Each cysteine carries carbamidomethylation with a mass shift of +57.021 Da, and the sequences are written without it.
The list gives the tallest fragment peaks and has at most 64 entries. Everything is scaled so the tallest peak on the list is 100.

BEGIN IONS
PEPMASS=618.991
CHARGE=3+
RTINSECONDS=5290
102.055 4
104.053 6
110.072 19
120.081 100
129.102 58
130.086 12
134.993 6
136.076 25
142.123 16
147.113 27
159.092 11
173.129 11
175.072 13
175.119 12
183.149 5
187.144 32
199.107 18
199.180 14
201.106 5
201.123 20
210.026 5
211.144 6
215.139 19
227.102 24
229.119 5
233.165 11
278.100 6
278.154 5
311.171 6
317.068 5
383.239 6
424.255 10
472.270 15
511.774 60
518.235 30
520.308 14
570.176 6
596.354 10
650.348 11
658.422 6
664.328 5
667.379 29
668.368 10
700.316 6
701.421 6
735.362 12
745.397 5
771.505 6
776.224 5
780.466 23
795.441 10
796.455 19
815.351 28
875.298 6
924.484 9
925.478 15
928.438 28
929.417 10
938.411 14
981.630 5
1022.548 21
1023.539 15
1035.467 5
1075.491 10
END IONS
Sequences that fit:
- DLKPVNIFLDSDDHVK: 0.99
Modifications: none
Monoisotopic mass: 1853.9523 Da
Bond coverage: 8 of 15
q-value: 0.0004
Protein's organism: Homo sapiens
Precursor neutral mass: 1853.951 Da
Order not fixed by the main ion series: D1-L2, K3-N6, S11-D13, H14-V15
Peak assignments: 110.072 = immonium H, 120.081 = immonium F, 129.102 = y1-H2O, 130.086 = y1-NH3, 147.113 = y1, 201.123 = a2, 229.119 = b2, 311.171 = internal PVN, 383.239 = y3, 424.255 = internal PVNI, 650.348 = b6-NH3, 667.379 = b6, 700.316 = y6, 780.466 = b7, 815.351 = y7, 928.438 = y8, 1075.491 = y9

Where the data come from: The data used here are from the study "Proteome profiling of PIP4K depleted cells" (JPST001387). The biological material was derived from Homo sapiens. The sample: strain: U2OS; material: cells. Protein digestion was performed with trypsin. Recorded on Q Exactive.